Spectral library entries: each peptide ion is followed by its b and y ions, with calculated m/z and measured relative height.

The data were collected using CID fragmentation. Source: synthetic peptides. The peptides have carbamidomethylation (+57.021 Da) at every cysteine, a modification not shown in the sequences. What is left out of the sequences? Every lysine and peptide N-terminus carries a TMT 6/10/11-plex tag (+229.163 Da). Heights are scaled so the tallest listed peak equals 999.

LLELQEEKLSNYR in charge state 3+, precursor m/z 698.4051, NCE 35
338.182/54 y2
343.254/270 b1
452.225/54 y3
456.338/189 b2
505.303/351 y6^2
539.257/162 y4
569.825/567 y7^2
585.381/810 b3
634.346/243 y8^2
652.341/216 y5
721.437/594 b8^2
754.917/864 y10^2
777.979/432 b9^2
819.438/351 y11^2
821.495/243 b10^2
826.524/189 b5
875.980/999 y12^2
878.516/648 b11^2
955.566/270 b6
960.048/567 b12^2
1009.599/54 y6
1084.609/162 b7
1138.642/54 y7
1267.684/27 y8

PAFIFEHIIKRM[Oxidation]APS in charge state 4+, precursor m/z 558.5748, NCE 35
203.103/111 y2
398.260/111 b2
476.273/111 y10^3
524.313/777 y7^2
525.296/444 y11^3
536.295/999 b7^2
545.328/888 b3
552.341/55 b10^3
577.276/55 y5
580.855/721 y8^2
592.837/222 b8^2
604.375/111 b11^3
649.384/999 y9^2
658.413/666 b4
677.066/333 b13^3
713.906/555 y10^2
787.440/777 y11^2
805.481/222 b5
934.534/278 y6

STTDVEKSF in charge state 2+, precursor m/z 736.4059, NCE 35
317.202/80 b1
418.250/60 b2
519.298/60 b3
610.376/719 y3
634.325/999 b4
653.866/280 b8^2
739.419/20 y4
838.487/789 y5
862.436/270 b6
953.514/110 y6
1054.562/110 y7
1155.609/140 y8

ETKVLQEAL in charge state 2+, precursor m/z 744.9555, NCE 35
458.797/114 b4^2
460.240/52 y4
515.339/395 b5^2
565.853/52 y8^2
579.368/395 b6^2
643.890/999 b7^2
679.408/552 b8^2
817.518/31 b3
916.587/52 b4
1029.651/114 y7
1130.698/10 y8
1157.729/21 b6

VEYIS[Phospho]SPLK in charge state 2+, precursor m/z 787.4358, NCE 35
329.239/190 b1
376.276/909 y1
458.281/340 b2
477.267/80 y6^2
489.360/190 y2
558.799/150 y7^2
586.413/799 y3
621.345/280 b3
623.320/90 y8^2
673.445/999 y4
734.429/500 b4
840.443/150 y5
901.427/60 b5
953.527/50 y6
988.459/50 b6
1085.512/110 b7
1116.590/100 y7
1198.596/160 b8
1245.633/30 y8

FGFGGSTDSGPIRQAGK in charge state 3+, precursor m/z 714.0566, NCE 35
376.276/42 y1
377.239/83 b1
433.297/104 y2
434.260/83 b2
504.334/125 y3
528.330/62 y8^2
581.328/83 b3
629.359/42 y10^2
632.393/146 y4
638.350/42 b4
679.883/21 y11^2
695.371/42 b5
751.910/42 y13^2
754.888/83 b13^2
780.421/125 y14^2
782.403/42 b6
818.918/21 b14^2
853.955/125 y15^2
882.947/416 b16^2
883.451/104 b7
901.578/21 y6
998.631/999 y7
1085.510/42 b9
1142.684/125 y9

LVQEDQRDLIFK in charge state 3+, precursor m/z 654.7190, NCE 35
343.254/20 b1
376.276/20 y1
442.323/20 b2
523.344/50 y2
570.381/20 b3
574.853/999 y7^2
607.322/70 b8^2
632.367/30 y8^2
636.428/20 y3
699.424/30 b4
720.406/10 b10^2
749.512/40 y4
760.917/20 y10^2
793.941/10 b11^2
810.451/20 y11^2
814.451/440 b5
864.539/30 y5

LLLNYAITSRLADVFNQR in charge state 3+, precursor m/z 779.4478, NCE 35
343.254/50 b1
456.338/50 b2
564.289/30 y4
569.422/30 b3
663.357/539 y5
683.465/80 b4
687.919/80 b10^2
744.461/40 b11^2
745.907/20 y13^2
827.439/20 y14^2
837.493/999 b13^2
846.529/50 b5
849.421/40 y7
884.460/50 y15^2
887.027/90 b14^2
917.566/80 b6
941.003/80 y16^2
960.561/60 b15^2
962.505/60 y8
997.545/150 y17^2
1017.583/70 b16^2
1030.650/50 b7
1081.612/70 b17^2
1131.698/10 b8
1218.729/20 b9

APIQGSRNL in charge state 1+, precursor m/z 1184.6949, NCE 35
398.260/20 b2
402.246/20 y3
489.278/30 y4
511.344/260 b3
546.299/100 y5
639.403/649 b4
674.358/100 y6
696.424/210 b5
783.456/250 b6
787.442/30 y7
884.495/649 y8
939.557/999 b7
1053.600/879 b8

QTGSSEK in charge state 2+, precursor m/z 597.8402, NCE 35
340.195/20 y4^2
358.229/519 b1
368.706/10 y5^2
376.276/829 y1
419.229/40 y6^2
459.276/320 b2
505.318/539 y2
516.298/170 b3
592.350/200 y3
603.330/90 b4
679.382/180 y4
690.362/130 b5
736.404/470 y5
819.405/549 b6
837.452/999 y6

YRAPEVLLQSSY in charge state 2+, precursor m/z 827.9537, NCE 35
269.113/20 y2
356.145/20 y3
393.234/30 b1
473.271/90 b6^2
484.204/40 y4
529.813/270 b7^2
549.335/80 b2
586.355/360 b8^2
597.288/30 y5
620.372/70 b3
650.385/999 b9^2
693.901/490 b10^2
710.372/20 y6
737.417/539 b11^2
809.440/110 y7
846.467/200 b5
945.536/230 b6
1035.536/40 y9
1058.620/380 b7
1106.573/20 y10
1171.704/519 b8
1262.674/40 y11
1299.762/180 b9
1386.794/20 b10

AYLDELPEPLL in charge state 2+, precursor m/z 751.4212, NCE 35
342.239/380 y3
568.334/719 y5
577.355/20 b3
681.418/60 y6
692.382/20 b4
821.424/60 b5
934.508/999 b6
1160.604/659 b8

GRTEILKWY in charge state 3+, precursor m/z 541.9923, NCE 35
182.081/113 y1
222.150/94 b2^2
272.674/132 b3^2
287.192/57 b1
337.195/943 b4^2
368.160/170 y2
393.737/170 b5^2
419.755/792 y4^2
443.293/113 b2
450.279/264 b6^2
476.297/132 y5^2
544.340/38 b3
628.908/396 b7^2
669.393/38 y8^2
673.383/113 b4
721.948/113 b8^2
725.418/999 y3
786.467/75 b5
838.502/377 y4
899.551/132 b6
951.586/245 y5
1080.629/57 y6
1181.677/19 y7